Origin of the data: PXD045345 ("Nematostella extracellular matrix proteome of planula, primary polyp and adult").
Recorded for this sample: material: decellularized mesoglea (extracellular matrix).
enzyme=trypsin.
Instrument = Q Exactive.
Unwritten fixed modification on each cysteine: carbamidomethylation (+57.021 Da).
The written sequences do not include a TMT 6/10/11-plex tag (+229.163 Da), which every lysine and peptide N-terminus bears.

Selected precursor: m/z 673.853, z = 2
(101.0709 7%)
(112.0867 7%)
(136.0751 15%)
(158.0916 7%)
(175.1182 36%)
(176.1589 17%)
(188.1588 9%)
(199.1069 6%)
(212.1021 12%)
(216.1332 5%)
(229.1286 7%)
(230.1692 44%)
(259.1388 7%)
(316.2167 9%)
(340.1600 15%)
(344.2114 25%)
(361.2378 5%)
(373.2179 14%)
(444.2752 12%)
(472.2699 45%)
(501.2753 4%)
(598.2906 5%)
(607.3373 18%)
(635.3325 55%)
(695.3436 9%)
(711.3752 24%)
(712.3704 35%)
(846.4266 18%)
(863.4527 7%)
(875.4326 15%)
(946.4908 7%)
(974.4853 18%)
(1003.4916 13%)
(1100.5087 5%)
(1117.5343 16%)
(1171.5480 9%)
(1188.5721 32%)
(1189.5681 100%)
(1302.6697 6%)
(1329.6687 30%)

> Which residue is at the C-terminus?
Arginine (R)

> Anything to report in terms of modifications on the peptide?
Nope.

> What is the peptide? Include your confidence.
{"NQYPNQPTR": "confident, 99%"}

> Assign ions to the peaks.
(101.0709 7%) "imm(Q)"
(112.0867 7%) "imm(R-NH3)"
(136.0751 15%) "imm(Y)"
(158.0916 7%) "y1-NH3"
(175.1182 36%) "y1"
(176.1589 17%) "n/a"
(188.1588 9%) "n/a"
(199.1069 6%) "PT internal"
(212.1021 12%) "PN internal"
(216.1332 5%) "n/a"
(229.1286 7%) "n/a"
(230.1692 44%) "tag ion"
(259.1388 7%) "y2-NH3"
(316.2167 9%) "a1"
(340.1600 15%) "PNQ internal"
(344.2114 25%) "b1"
(361.2378 5%) "n/a"
(373.2179 14%) "y3"
(444.2752 12%) "a2"
(472.2699 45%) "b2"
(501.2753 4%) "y4"
(598.2906 5%) "y5-NH3"
(607.3373 18%) "a3"
(635.3325 55%) "b3"
(695.3436 9%) "y6-NH3"
(711.3752 24%) "n/a"
(712.3704 35%) "y6"
(846.4266 18%) "b5"
(863.4527 7%) "n/a"
(875.4326 15%) "y7"
(946.4908 7%) "a6"
(974.4853 18%) "b6"
(1003.4916 13%) "y8"
(1100.5087 5%) "n/a"
(1117.5343 16%) "n/a"
(1171.5480 9%) "n/a"
(1188.5721 32%) "n/a"
(1189.5681 100%) "n/a"
(1302.6697 6%) "n/a"
(1329.6687 30%) "n/a"

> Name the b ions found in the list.
b1, b2, b3, b5 and b6.